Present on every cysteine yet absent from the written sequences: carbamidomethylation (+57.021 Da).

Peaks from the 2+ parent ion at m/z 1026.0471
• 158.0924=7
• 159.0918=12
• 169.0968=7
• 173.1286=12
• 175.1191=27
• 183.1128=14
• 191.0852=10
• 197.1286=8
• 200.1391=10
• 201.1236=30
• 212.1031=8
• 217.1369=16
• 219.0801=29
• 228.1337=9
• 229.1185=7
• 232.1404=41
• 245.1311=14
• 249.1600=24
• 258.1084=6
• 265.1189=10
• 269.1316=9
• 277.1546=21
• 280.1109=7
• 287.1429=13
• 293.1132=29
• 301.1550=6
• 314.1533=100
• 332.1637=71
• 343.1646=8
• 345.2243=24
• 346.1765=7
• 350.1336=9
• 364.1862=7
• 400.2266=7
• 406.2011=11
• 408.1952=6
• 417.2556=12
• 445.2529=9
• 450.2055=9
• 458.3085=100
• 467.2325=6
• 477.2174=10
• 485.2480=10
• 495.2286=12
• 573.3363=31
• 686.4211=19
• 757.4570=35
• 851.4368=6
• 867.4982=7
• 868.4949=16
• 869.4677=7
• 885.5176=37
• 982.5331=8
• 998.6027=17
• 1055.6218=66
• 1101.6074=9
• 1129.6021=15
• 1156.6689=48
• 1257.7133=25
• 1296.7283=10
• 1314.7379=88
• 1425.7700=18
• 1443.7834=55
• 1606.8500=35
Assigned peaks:
m/z 175.1191: y1
m/z 232.1404: y2
m/z 345.2243: y3
m/z 458.3085: y4
m/z 573.3363: y5
m/z 686.4211: y6
m/z 757.4570: y7
m/z 885.5176: y8
m/z 998.6027: y9
m/z 1055.6218: y10
m/z 1156.6689: y11
m/z 1257.7133: y12
m/z 1314.7379: y13
m/z 1443.7834: y14
m/z 1606.8500: y15
m/z 201.1236: b2
m/z 332.1637: b3
m/z 445.2529: b4
m/z 158.0924: y1-NH3
m/z 867.4982: y8-H2O
m/z 868.4949: y8-NH3
m/z 1296.7283: y13-H2O
m/z 1425.7700: y14-H2O
m/z 183.1128: b2-H2O
m/z 314.1533: b3-H2O
m/z 173.1286: a2
m/z 417.2556: a4
m/z 191.0852: int. SM-CO
m/z 217.1369: int. ML-CO
m/z 219.0801: int. SM
m/z 229.1185: int. LD
m/z 245.1311: int. ML
m/z 249.1600: int. LY-CO
m/z 265.1189: int. YE-CO
m/z 277.1546: int. LY
m/z 293.1132: int. YE
m/z 350.1336: int. YEG
m/z 408.1952: int. MLY
m/z 495.2286: int. SMLY
What it could be:
- ISMLYEGTTGIQALDLLGR | confident, 99%
Mods: none | Formula: C90H151N23O29S | Theoretical neutral mass: 2050.0769 Da | Neutral mass: 2050.080 Da | Order taken from the database: I1-S2

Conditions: Proteins were subjected to digestion with trypsin. Spectra were acquired by HCD fragmentation; the instrument was Q Exactive.